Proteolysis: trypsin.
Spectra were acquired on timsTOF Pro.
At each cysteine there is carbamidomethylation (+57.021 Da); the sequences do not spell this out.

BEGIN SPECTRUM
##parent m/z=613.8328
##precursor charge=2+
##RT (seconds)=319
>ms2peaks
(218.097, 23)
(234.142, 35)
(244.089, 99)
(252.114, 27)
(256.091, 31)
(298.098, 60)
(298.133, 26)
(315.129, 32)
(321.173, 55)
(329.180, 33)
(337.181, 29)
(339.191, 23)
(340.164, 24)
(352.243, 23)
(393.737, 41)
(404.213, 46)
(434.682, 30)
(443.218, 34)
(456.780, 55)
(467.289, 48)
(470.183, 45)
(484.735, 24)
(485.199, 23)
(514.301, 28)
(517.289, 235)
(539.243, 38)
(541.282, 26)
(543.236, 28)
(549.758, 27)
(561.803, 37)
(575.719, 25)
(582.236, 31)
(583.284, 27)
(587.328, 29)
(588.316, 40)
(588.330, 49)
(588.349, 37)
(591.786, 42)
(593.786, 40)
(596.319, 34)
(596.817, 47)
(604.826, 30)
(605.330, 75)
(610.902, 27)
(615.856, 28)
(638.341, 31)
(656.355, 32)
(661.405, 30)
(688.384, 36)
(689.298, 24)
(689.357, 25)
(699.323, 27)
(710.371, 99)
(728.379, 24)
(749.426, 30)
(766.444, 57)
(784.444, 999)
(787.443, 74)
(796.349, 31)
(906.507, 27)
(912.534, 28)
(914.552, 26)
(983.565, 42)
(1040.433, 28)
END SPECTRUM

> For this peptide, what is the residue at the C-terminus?
K, lysine.

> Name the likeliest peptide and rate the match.
#1 NEAKPVAPVSSK, 0.99

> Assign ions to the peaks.
234.14 is y2 +SK; 321.17 is y3 +S; 517.29 is y5 +PV; 588.33 is y6 +A; 784.44 is y8 +PV; 912.53 is y9 +K; 456.78 is y9++; 983.57 is y10 +A; 244.09 is b2 +NE; 315.13 is b3 +A; 443.22 is b4 +K; 710.37 is b7 +PVA; 404.21 is b8++ +P; 906.51 is b9 +V; 766.44 is y8-H2O; 298.10 is b3-NH3; 604.83 is p-H2O++; 605.33 is p-NH3++; 329.18 is int. EAK